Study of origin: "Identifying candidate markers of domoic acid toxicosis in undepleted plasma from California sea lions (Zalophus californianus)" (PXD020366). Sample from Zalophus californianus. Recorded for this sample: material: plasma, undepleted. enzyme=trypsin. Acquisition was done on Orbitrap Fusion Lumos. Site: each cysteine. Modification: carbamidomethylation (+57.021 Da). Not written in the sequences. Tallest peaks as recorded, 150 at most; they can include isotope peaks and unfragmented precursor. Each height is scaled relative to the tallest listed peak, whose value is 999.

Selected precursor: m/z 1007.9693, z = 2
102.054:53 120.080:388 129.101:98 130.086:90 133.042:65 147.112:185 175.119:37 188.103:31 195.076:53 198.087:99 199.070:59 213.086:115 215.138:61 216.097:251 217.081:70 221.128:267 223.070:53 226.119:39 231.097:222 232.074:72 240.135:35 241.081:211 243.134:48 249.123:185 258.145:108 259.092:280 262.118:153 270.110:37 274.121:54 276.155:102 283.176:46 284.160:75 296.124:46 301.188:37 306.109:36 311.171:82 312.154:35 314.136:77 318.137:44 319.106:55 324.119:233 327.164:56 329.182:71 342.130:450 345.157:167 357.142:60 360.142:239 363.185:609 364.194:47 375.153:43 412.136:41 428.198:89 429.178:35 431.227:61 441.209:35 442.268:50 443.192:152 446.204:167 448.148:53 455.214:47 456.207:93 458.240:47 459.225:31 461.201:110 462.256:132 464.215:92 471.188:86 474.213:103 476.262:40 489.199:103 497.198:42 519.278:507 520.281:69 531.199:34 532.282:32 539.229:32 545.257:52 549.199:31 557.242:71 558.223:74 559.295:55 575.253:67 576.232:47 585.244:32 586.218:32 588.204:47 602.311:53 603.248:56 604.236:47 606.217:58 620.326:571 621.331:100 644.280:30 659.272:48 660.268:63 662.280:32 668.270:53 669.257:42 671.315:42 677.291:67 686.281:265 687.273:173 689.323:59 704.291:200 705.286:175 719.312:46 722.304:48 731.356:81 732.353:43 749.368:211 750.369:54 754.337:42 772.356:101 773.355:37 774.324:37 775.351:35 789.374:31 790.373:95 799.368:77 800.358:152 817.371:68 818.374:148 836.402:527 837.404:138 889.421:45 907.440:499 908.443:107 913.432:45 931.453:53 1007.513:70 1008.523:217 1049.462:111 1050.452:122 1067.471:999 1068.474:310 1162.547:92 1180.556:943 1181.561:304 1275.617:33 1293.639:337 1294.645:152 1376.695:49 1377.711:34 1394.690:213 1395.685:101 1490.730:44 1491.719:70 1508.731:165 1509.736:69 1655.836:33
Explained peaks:
m/z 147.11: y1 +K
m/z 276.16: y2 +E
m/z 363.19: y3 +S
m/z 462.26: y4 +V
m/z 519.28: y5 +G
m/z 620.33: y6 +T
m/z 749.37: y7 +E
m/z 836.40: y8 +S
m/z 907.44: y9 +A
m/z 1067.47: y10 +C
m/z 1180.56: y11 +L
m/z 1293.64: y12 +L
m/z 1394.69: y13 +T
m/z 1508.73: y14 +N
m/z 259.09: b2 +EE
m/z 360.14: b3 +T
m/z 722.30: b6 +FNT
m/z 129.10: y1-H2O
m/z 130.09: y1-NH3
m/z 258.15: y2-H2O
m/z 602.31: y6-H2O
m/z 731.36: y7-H2O
m/z 889.42: y9-H2O
m/z 1049.46: y10-H2O
m/z 1050.45: y10-NH3
m/z 1162.55: y11-H2O
m/z 1275.62: y12-H2O
m/z 1490.73: y14-H2O
m/z 1491.72: y14-NH3
m/z 241.08: b2-H2O
m/z 342.13: b3-H2O
m/z 489.20: b4-H2O
m/z 603.25: b5-H2O
m/z 704.29: b6-H2O
m/z 817.37: b7-H2O
m/z 931.45: b8-NH3
m/z 102.05: a1
m/z 231.10: a2
m/z 188.10: NT-CO internal
m/z 198.09: NT-H2O internal
m/z 199.07: SE-H2O internal
m/z 215.14: TL internal
m/z 216.10: NT internal
m/z 217.08: SE internal
m/z 221.13: TF-CO internal
m/z 232.07: CA internal
m/z 249.12: TF internal
m/z 262.12: FN internal
m/z 274.12: LC internal
m/z 311.17: NTL-H2O internal
m/z 319.11: CAS internal
m/z 329.18: NTL internal
m/z 375.15: SETG internal
m/z 442.27: NTLL internal
m/z 448.15: CASE internal
m/z 464.22: TFNT internal
m/z 120.08: F immonium
m/z 133.04: C(cam) immonium
m/z 520.28: y5 13C
m/z 621.33: y6 13C
m/z 732.35: y7-H2O 13C
m/z 750.37: y7 13C
m/z 837.40: y8 13C
m/z 908.44: y9 13C
m/z 1068.47: y10 13C
m/z 1181.56: y11 13C
m/z 1294.65: y12 13C
m/z 1395.69: y13 13C
m/z 1509.74: y14 13C
Plausible peptides:
1) EETFNTLLCASETGVSEK | firm, 99%
Modifications: only the fixed ones | Monoisotopic mass: 2013.9201 Da | Cleavages seen: 16 of 17 | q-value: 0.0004 | Taxon: Zalophus californianus